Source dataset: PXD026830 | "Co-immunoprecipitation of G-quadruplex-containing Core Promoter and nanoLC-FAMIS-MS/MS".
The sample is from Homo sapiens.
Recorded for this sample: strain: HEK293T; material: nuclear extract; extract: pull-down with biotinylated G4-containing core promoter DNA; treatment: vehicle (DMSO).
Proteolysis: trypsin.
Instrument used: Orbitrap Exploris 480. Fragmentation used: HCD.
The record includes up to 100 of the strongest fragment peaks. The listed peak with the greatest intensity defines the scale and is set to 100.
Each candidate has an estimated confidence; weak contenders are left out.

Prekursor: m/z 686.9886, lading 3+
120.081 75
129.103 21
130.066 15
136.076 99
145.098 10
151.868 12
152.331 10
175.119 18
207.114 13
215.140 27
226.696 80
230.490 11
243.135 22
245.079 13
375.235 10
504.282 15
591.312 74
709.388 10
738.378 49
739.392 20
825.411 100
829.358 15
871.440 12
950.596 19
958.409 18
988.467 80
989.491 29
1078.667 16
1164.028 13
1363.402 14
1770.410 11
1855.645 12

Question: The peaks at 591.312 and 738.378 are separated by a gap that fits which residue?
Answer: They sit 147.066 apart, and that matches phenylalanine (F) (residue mass 147.068).

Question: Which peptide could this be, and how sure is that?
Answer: LEGEDGLDEIYSFSESLR (prob. 0.99)

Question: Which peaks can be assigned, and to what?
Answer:
175.119,y1
375.235,y3
504.282,y4
591.312,y5
738.378,y6
825.411,y7
988.467,y8
243.135,b2
829.358,b8
958.409,b9
215.140,a2
245.079,int(ED)
120.081,immonium F
136.076,immonium Y